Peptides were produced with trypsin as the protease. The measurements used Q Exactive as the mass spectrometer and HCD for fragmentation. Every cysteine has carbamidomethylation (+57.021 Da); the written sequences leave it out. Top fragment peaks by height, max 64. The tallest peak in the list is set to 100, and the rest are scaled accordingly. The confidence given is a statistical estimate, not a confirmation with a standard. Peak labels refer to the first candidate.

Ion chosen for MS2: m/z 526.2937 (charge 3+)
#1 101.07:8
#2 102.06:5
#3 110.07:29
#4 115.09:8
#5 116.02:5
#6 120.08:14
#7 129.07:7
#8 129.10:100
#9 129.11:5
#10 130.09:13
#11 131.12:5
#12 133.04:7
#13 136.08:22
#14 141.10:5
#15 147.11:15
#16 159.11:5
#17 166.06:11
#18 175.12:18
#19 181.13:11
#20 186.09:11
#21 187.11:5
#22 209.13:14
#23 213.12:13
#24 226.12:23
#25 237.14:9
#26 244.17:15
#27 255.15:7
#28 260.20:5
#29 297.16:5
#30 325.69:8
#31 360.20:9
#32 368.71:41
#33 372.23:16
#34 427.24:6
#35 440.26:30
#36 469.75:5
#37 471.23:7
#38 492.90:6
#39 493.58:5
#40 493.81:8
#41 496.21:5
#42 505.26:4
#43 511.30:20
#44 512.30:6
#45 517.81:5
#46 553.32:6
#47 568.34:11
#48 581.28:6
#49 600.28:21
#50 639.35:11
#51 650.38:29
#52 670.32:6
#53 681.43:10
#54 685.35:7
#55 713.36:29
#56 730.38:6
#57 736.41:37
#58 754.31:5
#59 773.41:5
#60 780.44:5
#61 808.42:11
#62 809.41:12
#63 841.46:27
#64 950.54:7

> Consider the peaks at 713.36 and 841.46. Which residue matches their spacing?
The separation is 128.10, consistent with lysine (K) at residue mass 128.09.

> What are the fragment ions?
175.12: y(1) +R
440.26: y(4) +PAP
511.30: y(5) +A
639.35: y(6) +Q
736.41: y(7) +P
368.71: y(7)²⁺
471.23: b(4)
600.28: b(5) +E
713.36: b(6) +L
841.46: b(7) +K
469.75: b(8)²⁺ +P
255.15: y(2)-NH3
360.20: y(7)-NH3²⁺
297.16: int(PQA)
101.07: imm. Q
102.06: imm. E
129.11: imm. R

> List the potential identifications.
{"GRQEELKPQAPAPR": "99%"}

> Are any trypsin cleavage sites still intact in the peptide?
Missed after R2; count 1.